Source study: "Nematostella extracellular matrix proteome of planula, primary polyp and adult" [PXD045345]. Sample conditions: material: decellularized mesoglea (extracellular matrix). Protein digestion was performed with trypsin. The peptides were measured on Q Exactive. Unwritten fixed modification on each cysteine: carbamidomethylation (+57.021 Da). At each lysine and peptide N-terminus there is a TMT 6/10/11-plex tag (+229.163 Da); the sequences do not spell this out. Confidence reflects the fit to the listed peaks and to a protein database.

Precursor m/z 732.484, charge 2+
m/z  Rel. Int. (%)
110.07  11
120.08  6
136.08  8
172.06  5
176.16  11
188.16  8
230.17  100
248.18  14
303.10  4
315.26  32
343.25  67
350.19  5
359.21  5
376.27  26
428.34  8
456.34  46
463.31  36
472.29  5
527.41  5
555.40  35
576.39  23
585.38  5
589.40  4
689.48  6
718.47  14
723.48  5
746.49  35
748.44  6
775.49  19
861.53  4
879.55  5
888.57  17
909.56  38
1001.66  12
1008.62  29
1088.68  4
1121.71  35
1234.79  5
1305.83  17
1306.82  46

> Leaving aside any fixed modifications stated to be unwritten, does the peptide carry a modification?
None.

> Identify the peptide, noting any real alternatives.
IIVYGLLSK, 99%

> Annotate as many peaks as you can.
376.27 (y1 +K); 463.31 (y2 +S); 576.39 (y3 +L); 689.48 (y4 +L); 746.49 (y5 +G); 909.56 (y6 +Y); 1008.62 (y7 +V); 1121.71 (y8 +I); 343.25 (b1 +I); 456.34 (b2 +I); 555.40 (b3 +V); 718.47 (b4 +Y); 775.49 (b5 +G); 888.57 (b6 +L); 1001.66 (b7 +L); 1088.68 (b8 +S); 315.26 (a1); 428.34 (a2); 527.41 (a3); 723.48 (precursor-H2O²⁺); 136.08 (imm(Y)); 230.17 (tag ion)